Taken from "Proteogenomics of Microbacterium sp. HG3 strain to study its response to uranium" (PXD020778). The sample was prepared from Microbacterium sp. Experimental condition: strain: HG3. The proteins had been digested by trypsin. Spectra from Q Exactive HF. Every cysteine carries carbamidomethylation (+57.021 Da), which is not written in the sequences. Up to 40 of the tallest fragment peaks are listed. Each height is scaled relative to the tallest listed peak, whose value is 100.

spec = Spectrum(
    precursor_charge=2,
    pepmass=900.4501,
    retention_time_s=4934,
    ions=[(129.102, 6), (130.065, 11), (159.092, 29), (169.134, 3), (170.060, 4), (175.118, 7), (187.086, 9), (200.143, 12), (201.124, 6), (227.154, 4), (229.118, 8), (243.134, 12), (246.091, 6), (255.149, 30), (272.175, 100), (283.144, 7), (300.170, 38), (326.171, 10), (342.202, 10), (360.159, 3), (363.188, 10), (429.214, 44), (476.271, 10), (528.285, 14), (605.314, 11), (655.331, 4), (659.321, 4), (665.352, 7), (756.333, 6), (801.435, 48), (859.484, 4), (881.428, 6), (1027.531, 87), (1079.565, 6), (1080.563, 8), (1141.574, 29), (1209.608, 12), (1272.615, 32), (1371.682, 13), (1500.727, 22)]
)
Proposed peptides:
#1 WIEVMNPEPVELTDK: 99%
Elemental formula: C81H126N18O26S
Mass error: +2.5 ppm
Intensity explained: 82%
Bond coverage: 9 of 14
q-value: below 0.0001
Neutral mass: 1798.886 Da
Residues whose order the peaks leave open: W1-I2, P7-E8, P9-V10, T13-K15
Fragment ions: 272.175 a2, 1027.531 y9, 801.435 y7, 429.214 b3, 300.170 b2, 1272.615 y11, 159.092 immonium W, 1141.574 y10, 1500.727 y13, 528.285 b4, 1371.682 y12, 243.134 int IE, 605.314 y5, 342.202 int IEV, 476.271 y4, 326.171 int EPV, 363.188 y3, 229.118 int EV, 665.352 int PEPVEL, 246.091 int MN, 201.124 int EV-CO, 129.102 y1-H2O, 756.333 b6-NH3, 655.331 int PVELTD, 659.321 b5, 360.159 int EVM